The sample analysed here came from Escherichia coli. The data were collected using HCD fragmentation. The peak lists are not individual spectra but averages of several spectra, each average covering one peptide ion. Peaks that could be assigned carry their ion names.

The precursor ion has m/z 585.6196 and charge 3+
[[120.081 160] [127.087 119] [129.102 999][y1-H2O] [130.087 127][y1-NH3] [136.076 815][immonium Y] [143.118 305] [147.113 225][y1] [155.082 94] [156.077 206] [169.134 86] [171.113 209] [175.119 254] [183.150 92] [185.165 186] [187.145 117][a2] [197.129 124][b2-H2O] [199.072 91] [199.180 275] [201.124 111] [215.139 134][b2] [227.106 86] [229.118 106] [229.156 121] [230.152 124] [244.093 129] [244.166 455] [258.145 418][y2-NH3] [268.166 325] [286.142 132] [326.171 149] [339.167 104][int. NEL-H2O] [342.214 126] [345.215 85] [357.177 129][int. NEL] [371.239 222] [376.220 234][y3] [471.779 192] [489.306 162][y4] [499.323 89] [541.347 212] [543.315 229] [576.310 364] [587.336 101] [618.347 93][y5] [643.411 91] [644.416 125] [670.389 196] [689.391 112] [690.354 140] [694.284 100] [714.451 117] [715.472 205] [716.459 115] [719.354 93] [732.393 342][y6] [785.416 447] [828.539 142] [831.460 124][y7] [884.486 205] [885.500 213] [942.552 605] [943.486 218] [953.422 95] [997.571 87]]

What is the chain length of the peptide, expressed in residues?
15 residues.

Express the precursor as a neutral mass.
1753.837 Da, calculated as (m/z − 1.00728) × 3.

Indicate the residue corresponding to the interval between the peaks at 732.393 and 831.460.
The step is 99.067; valine (V) has residue mass 99.068 and matches it.

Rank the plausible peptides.
ITDSQSEYVNELTQK
Confidence: almost certain, 99%

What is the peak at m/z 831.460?
The ion y7 gives the peak at m/z 831.460; it corresponds to the last 7 residues (VNELTQK), charge 1+.

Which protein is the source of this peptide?
Threonine--tRNA ligase (thrS, P0A8M3), residues 547 to 561.